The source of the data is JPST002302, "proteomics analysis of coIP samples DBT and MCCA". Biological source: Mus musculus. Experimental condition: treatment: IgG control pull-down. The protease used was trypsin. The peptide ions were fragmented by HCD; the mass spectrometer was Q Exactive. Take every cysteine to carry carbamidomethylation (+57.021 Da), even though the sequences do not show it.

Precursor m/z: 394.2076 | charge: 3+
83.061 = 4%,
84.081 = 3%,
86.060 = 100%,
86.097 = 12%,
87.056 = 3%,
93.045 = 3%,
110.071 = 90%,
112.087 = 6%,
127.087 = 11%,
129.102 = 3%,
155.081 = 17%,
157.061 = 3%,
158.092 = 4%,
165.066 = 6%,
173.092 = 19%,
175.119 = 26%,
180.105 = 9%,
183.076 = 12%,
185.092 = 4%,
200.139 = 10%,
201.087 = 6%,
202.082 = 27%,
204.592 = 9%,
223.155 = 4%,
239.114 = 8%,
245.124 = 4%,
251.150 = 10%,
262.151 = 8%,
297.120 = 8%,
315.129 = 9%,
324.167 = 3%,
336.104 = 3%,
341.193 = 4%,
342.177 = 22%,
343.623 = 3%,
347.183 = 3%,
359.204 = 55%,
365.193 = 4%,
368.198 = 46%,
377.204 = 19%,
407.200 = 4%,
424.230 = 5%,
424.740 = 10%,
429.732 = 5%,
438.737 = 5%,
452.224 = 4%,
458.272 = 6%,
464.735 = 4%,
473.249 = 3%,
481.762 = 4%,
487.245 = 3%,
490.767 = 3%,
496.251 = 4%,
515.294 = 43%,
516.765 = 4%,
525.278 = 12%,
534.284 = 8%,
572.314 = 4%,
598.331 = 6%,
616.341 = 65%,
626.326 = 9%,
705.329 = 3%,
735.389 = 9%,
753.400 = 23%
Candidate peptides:
1. (+42.01)-ASNLHTGVPSR | 90%
Modified residues: acetylation on the N-terminus | Calculated mass: 1179.5996 Da | Protein match: Immunoglobulin kappa chain variable 15-103 (Igkv15-103, A0A140T8P3) | Location: 71-81 | Taxon: Mus musculus | Order not shown by the fragments: none
Peak assignments:
- 86.060: a1
- 86.097: Imm-L/I
- 87.056: Imm-N
- 110.071: Imm-H
- 112.087: Imm-R-NH3
- 158.092: y1-NH3
- 173.092: a2
- 175.119: y1
- 180.105: y3^2
- 183.076: b2-H2O
- 185.092: internal PS
- 201.087: b2
- 202.082: internal SN
- 223.155: internal LH-CO
- 239.114: internal HT
- 245.124: y2-NH3
- 251.150: internal LH
- 262.151: y2
- 297.120: b3-H2O
- 315.129: b3
- 341.193: y3-H2O
- 342.177: y3-NH3
- 359.204: y3
- 365.193: internal NLH
- 368.198: y7-H2O^2
- 377.204: y7^2
- 424.740: y8-H2O^2
- 452.224: internal SNLH
- 458.272: y4
- 481.762: y9-H2O^2
- 490.767: y9^2
- 515.294: y5
- 525.278: y10-H2O^2
- 534.284: y10^2
- 598.331: y6-H2O
- 616.341: y6
- 705.329: b7-H2O
- 735.389: y7-H2O
- 753.400: y7